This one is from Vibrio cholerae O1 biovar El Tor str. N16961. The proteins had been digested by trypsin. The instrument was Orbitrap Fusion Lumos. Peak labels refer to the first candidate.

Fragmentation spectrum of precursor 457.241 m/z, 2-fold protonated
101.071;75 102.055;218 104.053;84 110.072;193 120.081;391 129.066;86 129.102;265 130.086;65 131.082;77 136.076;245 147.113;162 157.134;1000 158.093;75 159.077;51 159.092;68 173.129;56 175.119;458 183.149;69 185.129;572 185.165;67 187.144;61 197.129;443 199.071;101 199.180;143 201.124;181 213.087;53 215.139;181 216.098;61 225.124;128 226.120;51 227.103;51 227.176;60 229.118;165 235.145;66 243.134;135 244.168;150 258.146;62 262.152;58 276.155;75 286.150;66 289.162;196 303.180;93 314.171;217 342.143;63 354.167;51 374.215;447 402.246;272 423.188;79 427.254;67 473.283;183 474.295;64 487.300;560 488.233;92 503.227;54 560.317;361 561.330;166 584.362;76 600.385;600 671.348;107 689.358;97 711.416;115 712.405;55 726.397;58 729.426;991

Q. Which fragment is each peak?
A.
175.12 y1+
197.13 a2+
560.32 y5+
402.25 y3+
102.06 immonium E
289.16 y2+
473.28 y4+
225.12 b2+
671.35 y6-H2O+
689.36 y6+
423.19 b4-H2O+
101.07 immonium Q
158.09 y1-NH3+
354.17 b3+

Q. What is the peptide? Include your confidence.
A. (pyro)-QIESALNR
Confidence in the match: 99%
Probably mixed in: ALELLAQR, charge 2, m/z 457.28; its peaks: b2+ 185.13, y2+ 303.18, b3+ 314.17, y3+ 374.22, b4+ 427.25, y4+ 487.30, y5+ 600.39, y6+ 729.43